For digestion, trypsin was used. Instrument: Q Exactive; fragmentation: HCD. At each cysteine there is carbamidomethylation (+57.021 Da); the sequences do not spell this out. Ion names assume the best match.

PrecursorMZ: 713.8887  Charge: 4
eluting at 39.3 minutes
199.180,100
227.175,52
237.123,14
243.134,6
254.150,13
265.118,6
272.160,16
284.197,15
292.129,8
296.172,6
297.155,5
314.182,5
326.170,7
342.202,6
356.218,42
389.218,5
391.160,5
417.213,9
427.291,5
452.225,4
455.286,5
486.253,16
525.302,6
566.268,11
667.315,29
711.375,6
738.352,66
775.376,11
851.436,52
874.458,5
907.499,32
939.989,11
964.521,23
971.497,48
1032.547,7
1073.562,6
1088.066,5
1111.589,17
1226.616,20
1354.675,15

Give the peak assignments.
452.225 = y3 +NYR, 566.268 = y4 +N, 667.315 = y5 +T, 738.352 = y6 +A, 851.436 = y7 +I, 964.521 = y8 +L, 1111.589 = y9 +F, 1226.616 = y10 +D, 1354.675 = y11 +Q, 939.989 = y16 2+, 1032.547 = y18 2+ +GK, 227.175 = b2 +II, 284.197 = b3 +G, 417.213 = y7-H2O 2+, 1088.066 = y19-NH3 2+, 199.180 = a2, 237.123 = internal TY-CO, 254.150 = internal GLT-H2O, 265.118 = internal TY, 272.160 = internal GLT, 292.129 = internal YQ, 314.182 = internal QGK, 326.170 = internal PID, 391.160 = internal QDF, 525.302 = internal PIDAK

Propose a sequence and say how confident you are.
* IIGLTYQGKPIDAKQDFLIATNNYR - very high, 99%
Probably co-isolated: ILEVPVGPEM[+15.9949]LGR, charge 2, m/z 713.39; its peaks: 356.218 = b3, 455.286 = b4, 775.376 = y7, 971.497 = y9